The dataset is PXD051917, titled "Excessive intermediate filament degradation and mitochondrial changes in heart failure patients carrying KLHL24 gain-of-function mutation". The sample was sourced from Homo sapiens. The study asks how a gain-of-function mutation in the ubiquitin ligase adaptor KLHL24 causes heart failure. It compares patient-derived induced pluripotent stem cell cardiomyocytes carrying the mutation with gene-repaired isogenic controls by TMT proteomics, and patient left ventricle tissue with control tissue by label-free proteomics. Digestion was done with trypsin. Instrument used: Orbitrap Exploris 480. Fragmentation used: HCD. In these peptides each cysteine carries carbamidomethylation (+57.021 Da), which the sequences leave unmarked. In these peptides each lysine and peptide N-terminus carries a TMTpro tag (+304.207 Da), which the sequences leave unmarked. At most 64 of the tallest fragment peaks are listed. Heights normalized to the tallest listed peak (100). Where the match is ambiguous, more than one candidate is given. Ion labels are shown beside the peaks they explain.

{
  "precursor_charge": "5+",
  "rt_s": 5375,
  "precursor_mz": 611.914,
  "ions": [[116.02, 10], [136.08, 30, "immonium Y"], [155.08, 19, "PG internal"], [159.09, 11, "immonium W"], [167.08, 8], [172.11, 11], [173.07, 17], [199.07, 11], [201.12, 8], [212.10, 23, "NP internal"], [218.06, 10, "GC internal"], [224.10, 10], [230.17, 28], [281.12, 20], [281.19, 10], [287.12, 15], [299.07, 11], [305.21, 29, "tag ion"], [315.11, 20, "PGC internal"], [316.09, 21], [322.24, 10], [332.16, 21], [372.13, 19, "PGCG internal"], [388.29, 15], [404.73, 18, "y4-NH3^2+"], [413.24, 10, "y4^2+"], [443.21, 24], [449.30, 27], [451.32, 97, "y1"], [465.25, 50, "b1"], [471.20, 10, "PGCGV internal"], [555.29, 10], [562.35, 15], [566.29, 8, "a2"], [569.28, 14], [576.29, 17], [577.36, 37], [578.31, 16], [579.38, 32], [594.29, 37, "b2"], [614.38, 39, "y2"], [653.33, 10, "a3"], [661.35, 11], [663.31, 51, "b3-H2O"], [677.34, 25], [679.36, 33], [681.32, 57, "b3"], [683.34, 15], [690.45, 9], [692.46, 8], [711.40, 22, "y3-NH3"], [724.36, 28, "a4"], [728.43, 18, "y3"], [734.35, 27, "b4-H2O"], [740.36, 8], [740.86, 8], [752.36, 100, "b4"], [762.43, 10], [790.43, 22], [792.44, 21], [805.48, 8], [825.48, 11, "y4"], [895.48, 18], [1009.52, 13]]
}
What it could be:
* CESAPGCGVWQRPVIDNPNYK - 0.90
Modified residues: only the fixed ones | Theoretical neutral mass: 3054.5301 Da | Intensity explained: 55% | Bonds covered: 8 of 20